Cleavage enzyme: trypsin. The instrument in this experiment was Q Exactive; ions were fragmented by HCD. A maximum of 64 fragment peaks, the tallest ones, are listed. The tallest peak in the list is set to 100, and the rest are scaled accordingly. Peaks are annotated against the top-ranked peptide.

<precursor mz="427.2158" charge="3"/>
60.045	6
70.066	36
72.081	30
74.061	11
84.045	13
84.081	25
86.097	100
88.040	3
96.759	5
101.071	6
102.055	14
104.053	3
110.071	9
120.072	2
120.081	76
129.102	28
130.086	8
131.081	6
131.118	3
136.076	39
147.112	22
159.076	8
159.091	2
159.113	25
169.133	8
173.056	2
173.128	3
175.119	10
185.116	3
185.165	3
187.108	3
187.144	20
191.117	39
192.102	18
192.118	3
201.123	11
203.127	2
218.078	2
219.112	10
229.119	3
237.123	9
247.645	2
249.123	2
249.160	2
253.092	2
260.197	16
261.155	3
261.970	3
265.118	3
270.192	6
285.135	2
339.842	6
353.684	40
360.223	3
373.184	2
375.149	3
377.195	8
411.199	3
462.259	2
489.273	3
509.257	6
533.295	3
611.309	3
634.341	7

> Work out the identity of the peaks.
{"147.112": "y1 +K", "74.061": "y1²⁺", "131.081": "y2²⁺ +N", "360.223": "y3 +V", "489.273": "y4 +E", "377.195": "y6²⁺ +YT", "261.155": "b2 +LF", "129.102": "y1-H2O", "130.086": "y1-NH3", "509.257": "b4-H2O", "201.123": "int(EV-CO)", "229.119": "int(EV)", "237.123": "int(YT-CO)", "265.118": "int(YT)", "285.135": "int(FH)", "72.081": "Imm-V", "84.045": "Imm-E-H2O", "84.081": "Imm-K-NH3", "86.097": "Imm-L/I", "102.055": "Imm-E", "110.071": "Imm-H", "120.081": "Imm-F", "136.076": "Imm-Y"}

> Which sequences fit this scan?
LFHEYTEVNK [high, 95%]

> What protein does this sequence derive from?
V-type proton ATPase subunit H (TRIADDRAFT_36227, B3S152, Trichoplax adhaerens), residues 92 to 101.

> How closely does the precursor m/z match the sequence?
Taking 427.2154 as the calculated m/z, the error equals +0.9 ppm.

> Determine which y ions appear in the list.
y1, y2, y3, y4 and y6.

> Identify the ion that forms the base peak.
Assignment for m/z 86.097: Imm-L/I, i.e. the immonium ion of leucine or isoleucine.